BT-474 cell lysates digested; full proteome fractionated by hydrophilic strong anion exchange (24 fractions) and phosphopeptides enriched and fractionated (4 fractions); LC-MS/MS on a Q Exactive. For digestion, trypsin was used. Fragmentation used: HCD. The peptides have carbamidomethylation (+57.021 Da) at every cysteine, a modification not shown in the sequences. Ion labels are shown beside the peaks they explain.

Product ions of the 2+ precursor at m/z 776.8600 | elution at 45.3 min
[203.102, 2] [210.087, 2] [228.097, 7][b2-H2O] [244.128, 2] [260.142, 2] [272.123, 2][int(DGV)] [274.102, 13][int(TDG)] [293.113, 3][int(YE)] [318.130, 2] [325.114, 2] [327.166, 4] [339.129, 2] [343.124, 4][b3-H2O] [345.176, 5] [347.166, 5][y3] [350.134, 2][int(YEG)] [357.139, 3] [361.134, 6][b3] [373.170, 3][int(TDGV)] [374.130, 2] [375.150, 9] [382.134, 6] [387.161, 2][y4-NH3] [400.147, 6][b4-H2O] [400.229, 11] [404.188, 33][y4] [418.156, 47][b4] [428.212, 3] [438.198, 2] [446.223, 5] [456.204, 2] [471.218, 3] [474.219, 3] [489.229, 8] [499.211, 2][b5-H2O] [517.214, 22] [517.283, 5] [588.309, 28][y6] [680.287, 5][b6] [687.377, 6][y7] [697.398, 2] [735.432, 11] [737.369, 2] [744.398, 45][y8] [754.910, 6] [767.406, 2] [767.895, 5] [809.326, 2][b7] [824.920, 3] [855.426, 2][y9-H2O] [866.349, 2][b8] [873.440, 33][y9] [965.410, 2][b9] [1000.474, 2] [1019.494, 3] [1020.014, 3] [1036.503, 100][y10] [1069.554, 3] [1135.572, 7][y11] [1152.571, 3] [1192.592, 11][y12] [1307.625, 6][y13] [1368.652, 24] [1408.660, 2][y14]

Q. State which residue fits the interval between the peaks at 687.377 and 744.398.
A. Taking the difference yields 57.021, in agreement with glycine (G), residue mass 57.021.

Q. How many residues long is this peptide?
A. 15 residues in total.

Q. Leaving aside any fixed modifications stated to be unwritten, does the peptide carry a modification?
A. Yes. What should be reported: carbamylation on the N-terminus.

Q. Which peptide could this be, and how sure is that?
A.
- (+43.01)-TTDGVYEGVAIGGDR | 99%

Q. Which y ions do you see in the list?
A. y3, y4, y6, y7, y8, y9, y10, y11, y12, y13 and y14.